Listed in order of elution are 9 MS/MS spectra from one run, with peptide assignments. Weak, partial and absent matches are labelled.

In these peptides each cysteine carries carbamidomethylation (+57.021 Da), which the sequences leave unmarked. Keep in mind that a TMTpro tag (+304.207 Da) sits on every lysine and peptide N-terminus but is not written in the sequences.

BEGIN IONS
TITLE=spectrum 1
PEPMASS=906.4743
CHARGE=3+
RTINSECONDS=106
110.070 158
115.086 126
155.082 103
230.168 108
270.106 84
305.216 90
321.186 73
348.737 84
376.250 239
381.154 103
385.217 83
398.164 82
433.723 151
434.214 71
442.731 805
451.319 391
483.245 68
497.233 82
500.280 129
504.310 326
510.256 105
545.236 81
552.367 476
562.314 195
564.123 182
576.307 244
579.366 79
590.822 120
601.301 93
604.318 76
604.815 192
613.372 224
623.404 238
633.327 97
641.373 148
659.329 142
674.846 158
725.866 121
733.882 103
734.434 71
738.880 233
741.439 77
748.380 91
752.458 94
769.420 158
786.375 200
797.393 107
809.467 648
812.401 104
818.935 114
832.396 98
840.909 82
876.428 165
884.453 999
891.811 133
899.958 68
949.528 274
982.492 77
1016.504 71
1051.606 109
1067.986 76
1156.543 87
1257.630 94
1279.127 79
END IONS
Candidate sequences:
1. AQHQDPGLGGTQEGAR(+0.98)GEATK [secure, 99%]
Identified fragments: 451.319 y1, 552.367 y2, 623.404 y3, 752.458 y4, 809.467 y5, 376.250 b1, 504.310 b2, 641.373 b3, 321.186 b3^2+, 769.420 b4, 385.217 b4^2+, 884.453 b5, 442.731 b5^2+, 576.307 b8^2+, 604.815 b9^2+, 633.327 b10^2+, 812.401 b13^2+, 840.909 b14^2+, 876.428 b15^2+, 734.434 y4-18, 949.528 y6-17, 433.723 b5-18^2+, 434.214 b5-17^2+, 674.846 b11-18^2+, 738.880 b12-18^2+, 832.396 b14-17^2+, 613.372 a3, 155.082 int PG, 270.106 int DPG, 381.154 int HQD, 398.164 int QDPG, 110.070 immonium H, 305.216 tag ion

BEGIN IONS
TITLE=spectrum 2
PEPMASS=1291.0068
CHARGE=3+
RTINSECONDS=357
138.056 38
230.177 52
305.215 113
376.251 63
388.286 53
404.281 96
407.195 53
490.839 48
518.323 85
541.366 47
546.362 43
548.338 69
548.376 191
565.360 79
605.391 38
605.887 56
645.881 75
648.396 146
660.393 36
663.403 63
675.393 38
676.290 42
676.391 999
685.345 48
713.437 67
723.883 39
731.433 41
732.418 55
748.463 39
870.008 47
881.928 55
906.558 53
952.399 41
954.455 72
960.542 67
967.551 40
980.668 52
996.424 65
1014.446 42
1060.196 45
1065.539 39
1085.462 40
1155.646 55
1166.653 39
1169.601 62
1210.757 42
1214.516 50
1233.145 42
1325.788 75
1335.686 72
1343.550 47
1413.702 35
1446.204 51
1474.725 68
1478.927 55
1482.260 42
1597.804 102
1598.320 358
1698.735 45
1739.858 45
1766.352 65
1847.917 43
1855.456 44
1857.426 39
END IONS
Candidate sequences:
1. ATAQPPTETGESSQAEENIEAVDETKPK selected as M+1 [probable, 90%]
Identified fragments: 548.376 y2, 980.668 y3, 490.839 y3^2+, 541.366 y4^2+, 1210.757 y5, 605.887 y5^2+, 1325.788 y6, 663.403 y6^2+, 748.463 y8^2+, 1597.804 y24^2+, 376.251 b1, 548.338 b3, 676.391 b4, 1474.725 b12, 1233.145 y17-18^2+, 648.396 a4, 305.215 tag ion

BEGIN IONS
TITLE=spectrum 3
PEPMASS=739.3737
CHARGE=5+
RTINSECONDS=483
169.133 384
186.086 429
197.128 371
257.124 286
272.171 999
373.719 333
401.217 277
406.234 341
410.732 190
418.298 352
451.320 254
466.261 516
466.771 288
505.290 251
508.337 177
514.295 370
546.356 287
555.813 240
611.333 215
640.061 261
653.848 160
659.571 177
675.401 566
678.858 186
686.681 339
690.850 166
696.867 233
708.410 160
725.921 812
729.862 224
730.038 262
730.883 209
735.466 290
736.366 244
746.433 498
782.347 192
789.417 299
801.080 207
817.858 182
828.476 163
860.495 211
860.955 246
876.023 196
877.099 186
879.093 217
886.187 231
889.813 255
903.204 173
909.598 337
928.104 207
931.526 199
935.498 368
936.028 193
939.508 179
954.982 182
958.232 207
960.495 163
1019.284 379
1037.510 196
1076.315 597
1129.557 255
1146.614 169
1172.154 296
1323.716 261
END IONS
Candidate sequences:
1. LQEANAQLAEQACPHDVEMTPVQ(+0.98)RRIEPR selected as M+1 [outside chance, 25%]
2. LQEANAQLAEQ(+0.98)ACPHDVEMTPVQRRIEPR selected as M+1 [outside chance, 25%]
3. LQEANAQ(+0.98)LAEQACPHDVEMTPVQRRIEPR selected as M+1 [outside chance, 20%]
4. LQEANAQLAEQACPHDVEMTPVQRRIEPR selected as M+2 [outside chance, 20%]
Identified fragments (best match): 272.171 y2, 401.217 y3, 514.295 y4, 418.298 b1, 546.356 b2, 675.401 b3, 746.433 b4, 860.495 b5, 931.526 b6, 257.124 int ANA

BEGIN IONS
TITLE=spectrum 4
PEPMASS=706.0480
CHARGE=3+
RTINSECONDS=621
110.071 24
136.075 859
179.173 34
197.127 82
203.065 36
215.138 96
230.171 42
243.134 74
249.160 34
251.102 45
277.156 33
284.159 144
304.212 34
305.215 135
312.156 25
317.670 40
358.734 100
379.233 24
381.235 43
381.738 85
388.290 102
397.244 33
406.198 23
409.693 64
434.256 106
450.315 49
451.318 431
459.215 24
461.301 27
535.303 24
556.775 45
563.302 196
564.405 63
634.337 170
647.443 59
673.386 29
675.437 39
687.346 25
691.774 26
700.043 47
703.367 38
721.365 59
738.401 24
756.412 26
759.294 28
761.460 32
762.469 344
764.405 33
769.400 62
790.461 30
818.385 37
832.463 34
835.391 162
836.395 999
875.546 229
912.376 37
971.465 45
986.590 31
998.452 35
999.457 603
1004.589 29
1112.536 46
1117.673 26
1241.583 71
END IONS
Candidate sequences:
1. EEASDYLELDT(-18.01)IK [probable, 85%]
2. EEASDYLELD(-18.01)TIK [outside chance, 5%]
Identified fragments (best match): 451.318 y1, 564.405 y2, 647.443 y3, 762.469 y4, 381.738 y4^2+, 875.546 y5, 1004.589 y6, 1117.673 y7, 434.256 b1, 563.302 b2, 634.337 b3, 721.365 b4, 836.395 b5, 999.457 b6, 1112.536 b7, 1241.583 b8, 986.590 y6-18, 703.367 b4-18, 818.385 b5-18, 535.303 a2, 971.465 a6, 700.043 prec-18^3+, 197.127 int T(-18.01)I, 203.065 int SD, 215.138 int LE-28, 243.134 int LE, 249.160 int YL-28, 277.156 int YL, 312.156 int LDT(-18.01), 406.198 int YLE, 136.075 immonium Y, 305.215 tag ion

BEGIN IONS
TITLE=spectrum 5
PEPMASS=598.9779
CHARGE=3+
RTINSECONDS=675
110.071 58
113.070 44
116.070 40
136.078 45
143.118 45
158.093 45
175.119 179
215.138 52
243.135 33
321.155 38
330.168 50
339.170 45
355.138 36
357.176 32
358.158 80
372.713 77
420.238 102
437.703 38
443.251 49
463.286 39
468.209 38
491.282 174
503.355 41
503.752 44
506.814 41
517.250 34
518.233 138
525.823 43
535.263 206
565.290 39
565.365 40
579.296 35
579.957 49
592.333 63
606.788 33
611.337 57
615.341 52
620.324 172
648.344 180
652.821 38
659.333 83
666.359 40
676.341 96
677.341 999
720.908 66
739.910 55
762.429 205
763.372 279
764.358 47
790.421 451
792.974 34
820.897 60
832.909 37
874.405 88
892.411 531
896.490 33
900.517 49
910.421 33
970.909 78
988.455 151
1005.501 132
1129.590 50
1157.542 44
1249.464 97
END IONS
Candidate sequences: no peptide assigned

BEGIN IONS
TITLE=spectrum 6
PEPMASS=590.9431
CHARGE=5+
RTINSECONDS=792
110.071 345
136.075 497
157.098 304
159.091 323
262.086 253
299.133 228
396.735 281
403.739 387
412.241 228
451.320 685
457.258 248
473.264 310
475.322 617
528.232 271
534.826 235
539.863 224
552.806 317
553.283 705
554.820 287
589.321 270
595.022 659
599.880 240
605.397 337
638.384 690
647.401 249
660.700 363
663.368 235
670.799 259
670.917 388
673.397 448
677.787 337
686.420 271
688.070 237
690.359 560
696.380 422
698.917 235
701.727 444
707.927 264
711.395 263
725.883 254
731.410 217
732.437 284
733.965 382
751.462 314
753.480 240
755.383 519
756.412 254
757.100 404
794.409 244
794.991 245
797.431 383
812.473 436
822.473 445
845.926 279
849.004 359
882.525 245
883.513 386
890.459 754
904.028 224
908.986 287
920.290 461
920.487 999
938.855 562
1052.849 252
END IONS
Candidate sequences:
1. LGYILTCPSN(+0.98)LGTGLRAGVHIK selected as M+1 [outside chance, 25%]
Identified fragments: 451.320 y1, 475.322 b2, 638.384 b3, 751.462 b4, 812.473 y13-17^2+, 904.028 y15-18^2+, 110.071 immonium H, 136.075 immonium Y

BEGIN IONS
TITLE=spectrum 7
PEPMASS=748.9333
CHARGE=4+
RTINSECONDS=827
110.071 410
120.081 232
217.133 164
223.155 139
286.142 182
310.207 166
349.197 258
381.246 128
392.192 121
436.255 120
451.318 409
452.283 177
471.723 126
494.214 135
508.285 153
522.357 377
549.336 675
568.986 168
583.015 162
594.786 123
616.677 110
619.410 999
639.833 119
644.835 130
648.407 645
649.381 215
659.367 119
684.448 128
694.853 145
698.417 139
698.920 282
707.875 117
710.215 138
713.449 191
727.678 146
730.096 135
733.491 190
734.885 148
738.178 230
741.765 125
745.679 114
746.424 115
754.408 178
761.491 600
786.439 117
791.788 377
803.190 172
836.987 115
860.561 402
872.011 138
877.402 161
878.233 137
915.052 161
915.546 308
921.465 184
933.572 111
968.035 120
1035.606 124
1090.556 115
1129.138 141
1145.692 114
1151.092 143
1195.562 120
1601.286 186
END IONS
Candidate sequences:
1. MLVLVLGDLHIPHR(+0.98)CNSLPAK [favoured, 80%]
2. MLVLVLGDLHIPHRCNSLPAK selected as M+1 [outside chance, 5%]
Identified fragments (best match): 451.318 y1, 522.357 y2, 619.410 y3, 310.207 y3^2+, 933.572 y6, 616.677 y13^3+, 436.255 b1, 549.336 b2, 648.407 b3, 761.491 b4, 860.561 b5, 1145.692 b8, 698.417 b10^2+, 872.011 b13^2+, 754.408 b17^3+, 915.546 y6-18, 733.491 a4, 286.142 int LGD, 110.071 immonium H

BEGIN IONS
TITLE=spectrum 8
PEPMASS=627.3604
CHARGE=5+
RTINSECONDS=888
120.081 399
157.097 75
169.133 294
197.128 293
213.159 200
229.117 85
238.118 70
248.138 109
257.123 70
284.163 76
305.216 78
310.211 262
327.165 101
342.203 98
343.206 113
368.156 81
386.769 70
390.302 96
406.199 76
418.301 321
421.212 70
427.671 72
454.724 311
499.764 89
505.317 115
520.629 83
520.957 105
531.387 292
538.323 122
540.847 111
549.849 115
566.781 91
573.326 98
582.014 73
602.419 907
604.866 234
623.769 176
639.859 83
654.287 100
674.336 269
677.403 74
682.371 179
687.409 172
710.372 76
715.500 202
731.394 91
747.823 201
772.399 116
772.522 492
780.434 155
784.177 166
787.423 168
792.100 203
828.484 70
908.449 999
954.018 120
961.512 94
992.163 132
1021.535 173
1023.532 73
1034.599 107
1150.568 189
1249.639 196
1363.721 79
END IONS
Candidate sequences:
1. IIALGPTGAQFLSPVIVEIPHFASHGR selected as M+1 [probable, 90%]
Identified fragments: 674.336 y6, 406.199 y7^2+, 908.449 y8, 454.724 y8^2+, 1021.535 y9, 1150.568 y10, 1249.639 y11, 731.394 y13^2+, 787.423 y22^3+, 418.301 b1, 531.387 b2, 602.419 b3, 715.500 b4, 772.522 b5, 566.781 y10-18^2+, 390.302 a1, 169.133 int PV-28, 197.128 int PV, 213.159 int VI, 229.117 int VE, 257.123 int GAQ, 310.211 int PVI, 327.165 int PTGA, 342.203 int IVE, 538.323 int PVIVE, 120.081 immonium F, 305.216 tag ion

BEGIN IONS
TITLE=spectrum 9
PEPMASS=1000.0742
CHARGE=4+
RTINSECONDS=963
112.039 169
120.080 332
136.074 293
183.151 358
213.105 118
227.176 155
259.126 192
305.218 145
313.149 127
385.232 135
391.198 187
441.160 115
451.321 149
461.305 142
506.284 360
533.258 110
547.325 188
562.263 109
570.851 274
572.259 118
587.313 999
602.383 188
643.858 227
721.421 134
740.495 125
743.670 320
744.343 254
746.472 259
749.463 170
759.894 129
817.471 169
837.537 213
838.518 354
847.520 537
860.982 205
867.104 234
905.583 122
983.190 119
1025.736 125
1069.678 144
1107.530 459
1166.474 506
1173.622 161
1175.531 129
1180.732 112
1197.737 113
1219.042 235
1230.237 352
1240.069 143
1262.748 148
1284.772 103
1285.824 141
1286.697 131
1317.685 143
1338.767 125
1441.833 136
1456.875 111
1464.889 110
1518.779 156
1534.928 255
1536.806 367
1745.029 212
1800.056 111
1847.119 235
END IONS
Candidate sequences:
1. SPIFFNYLYSPLEIEALKPNVNVSSLK selected as M+2 [probable, 90%]
Identified fragments: 451.321 y1, 837.537 y5, 847.520 y10^2+, 1230.237 y17^2+, 602.383 b3, 749.463 b4, 1173.622 b7, 1286.697 b8, 1536.806 b10, 838.518 y10-18^2+, 1518.779 b10-18, 461.305 a2, 391.198 int NYL, 746.472 int EALK, 120.080 immonium F, 136.074 immonium Y

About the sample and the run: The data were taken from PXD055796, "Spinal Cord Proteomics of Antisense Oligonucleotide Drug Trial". Species: Homo sapiens. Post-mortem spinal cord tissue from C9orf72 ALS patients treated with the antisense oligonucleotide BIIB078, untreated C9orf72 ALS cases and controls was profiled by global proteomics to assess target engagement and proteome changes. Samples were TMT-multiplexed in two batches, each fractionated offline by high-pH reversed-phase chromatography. Experimental condition: run type: fraction series; material: spinal cord tissue; extract: high-pH reversed-phase peptide fraction; fraction: 49. Proteins were subjected to digestion with trypsin. The peptide ions were fragmented by HCD; the mass spectrometer was Orbitrap Astral.